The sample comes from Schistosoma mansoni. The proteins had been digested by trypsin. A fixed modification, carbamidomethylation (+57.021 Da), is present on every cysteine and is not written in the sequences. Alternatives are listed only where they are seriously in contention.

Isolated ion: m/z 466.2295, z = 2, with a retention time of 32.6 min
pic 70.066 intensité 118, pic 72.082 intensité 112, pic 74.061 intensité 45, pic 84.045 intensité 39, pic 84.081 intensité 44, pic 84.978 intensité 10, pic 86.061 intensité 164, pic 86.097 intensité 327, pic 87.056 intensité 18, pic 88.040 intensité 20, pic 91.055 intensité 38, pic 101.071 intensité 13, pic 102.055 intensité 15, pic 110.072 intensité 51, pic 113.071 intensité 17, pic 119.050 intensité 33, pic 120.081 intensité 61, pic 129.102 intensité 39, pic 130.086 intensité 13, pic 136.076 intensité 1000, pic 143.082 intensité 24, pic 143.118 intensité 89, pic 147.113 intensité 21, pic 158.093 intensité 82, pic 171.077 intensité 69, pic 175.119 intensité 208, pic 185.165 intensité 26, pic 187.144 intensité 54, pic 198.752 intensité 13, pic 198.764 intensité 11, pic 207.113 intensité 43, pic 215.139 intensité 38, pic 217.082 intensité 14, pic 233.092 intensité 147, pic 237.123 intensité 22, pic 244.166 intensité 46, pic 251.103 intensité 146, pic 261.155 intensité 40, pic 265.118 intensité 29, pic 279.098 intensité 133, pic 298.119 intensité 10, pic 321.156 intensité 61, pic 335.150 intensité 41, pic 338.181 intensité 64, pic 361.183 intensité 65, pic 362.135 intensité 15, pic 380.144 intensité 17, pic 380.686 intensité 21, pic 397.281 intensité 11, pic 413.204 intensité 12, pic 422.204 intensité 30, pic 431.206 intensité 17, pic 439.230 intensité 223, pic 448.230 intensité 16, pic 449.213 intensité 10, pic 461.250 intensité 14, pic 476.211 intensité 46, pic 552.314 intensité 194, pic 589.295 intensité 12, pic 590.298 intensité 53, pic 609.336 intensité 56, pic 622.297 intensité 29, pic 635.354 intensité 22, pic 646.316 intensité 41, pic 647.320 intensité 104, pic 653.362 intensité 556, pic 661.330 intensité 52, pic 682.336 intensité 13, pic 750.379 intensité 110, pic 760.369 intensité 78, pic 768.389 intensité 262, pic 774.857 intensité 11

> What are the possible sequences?
YDTLTYR 0.99

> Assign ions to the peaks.
y1 = 175.119; y2 = 338.181; y3 = 439.230; y4 = 552.314; y5 = 653.362; y6 = 768.389; b2 = 279.098; b3 = 380.144; y1-NH3 = 158.093; y2-NH3 = 321.156; y3-NH3 = 422.204; y5-H2O = 635.354; y6-H2O = 750.379; b3-H2O = 362.135; a2 = 251.103; TL-CO internal = 187.144; TL internal = 215.139; DT internal = 217.082; TY-CO internal = 237.123; TY internal = 265.118; imm(T) = 74.061; imm(L/I) = 86.097; imm(D) = 88.040; imm(Y) = 136.076

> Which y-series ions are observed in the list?
y1, y2, y3, y4, y5 and y6.

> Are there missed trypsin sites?
There are none.

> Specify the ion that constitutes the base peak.
Peak at m/z 136.076, assigned imm(Y): the immonium ion of tyrosine.